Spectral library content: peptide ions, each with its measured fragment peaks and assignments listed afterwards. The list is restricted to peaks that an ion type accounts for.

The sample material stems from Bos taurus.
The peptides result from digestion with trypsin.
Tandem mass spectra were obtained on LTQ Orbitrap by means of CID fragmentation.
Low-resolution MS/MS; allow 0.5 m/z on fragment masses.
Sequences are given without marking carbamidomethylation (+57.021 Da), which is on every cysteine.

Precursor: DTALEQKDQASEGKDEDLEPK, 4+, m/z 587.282
-----
<peak mz="244.15" i="30"/> = y2
<peak mz="270.12" i="54"/> = b3-H2O
<peak mz="287.97" i="28"/> = b3
<peak mz="600.64" i="119"/> = y16-H2O 3+ or y16-NH3 3+
<peak mz="623.96" i="126"/> = y11 2+
<peak mz="649.43" i="306"/> = y17 3+
<peak mz="659.74" i="111"/> = y12 2+
<peak mz="687.33" i="577"/> = b13 2+ or y18 3+
<peak mz="710.98" i="1000"/> = y19 3+
<peak mz="723.53" i="27"/> = y13 2+
<peak mz="780.88" i="43"/> = y14 2+
<peak mz="909.22" i="34"/> = y16 2+
-----
ID confidence: 0.99